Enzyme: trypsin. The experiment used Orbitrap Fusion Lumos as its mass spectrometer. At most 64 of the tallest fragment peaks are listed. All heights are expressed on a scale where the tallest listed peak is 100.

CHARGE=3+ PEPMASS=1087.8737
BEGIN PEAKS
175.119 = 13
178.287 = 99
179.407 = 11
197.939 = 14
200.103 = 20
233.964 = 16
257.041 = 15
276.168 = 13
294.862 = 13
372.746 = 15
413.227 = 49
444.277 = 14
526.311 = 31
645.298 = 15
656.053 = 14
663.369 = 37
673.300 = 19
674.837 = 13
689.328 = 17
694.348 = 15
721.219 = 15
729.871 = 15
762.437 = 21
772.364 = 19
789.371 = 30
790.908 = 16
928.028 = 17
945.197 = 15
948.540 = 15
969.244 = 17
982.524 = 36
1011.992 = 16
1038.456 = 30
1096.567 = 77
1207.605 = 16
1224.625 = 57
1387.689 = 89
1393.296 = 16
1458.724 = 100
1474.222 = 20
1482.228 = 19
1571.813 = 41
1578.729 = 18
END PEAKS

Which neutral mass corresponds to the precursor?
With 1.00728 as the proton mass, (m/z − 1.00728) × 3 = 3260.599 Da.

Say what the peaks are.
y12 at 1458.724 | y11 at 1387.689 | y9 at 1096.567 | y10 at 1224.625 | y3 at 413.227 | y13 at 1571.813 | y5 at 663.369 | y8 at 982.524 | y4 at 526.311 | b16++ at 789.371 | y6 at 762.437 | b3 at 200.103 | y26++ at 1482.228 | b8 at 673.300 | b9 at 772.364 | b14++ at 689.328 | y10-NH3 at 1207.605 | y12++ at 729.871 | y11++ at 694.348 | y1 at 175.119 | y2 at 276.168

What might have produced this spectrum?
AGAVGEGMVFKNTDEALLAYQNGYVHLHTR
Confidence: high
Could also be: -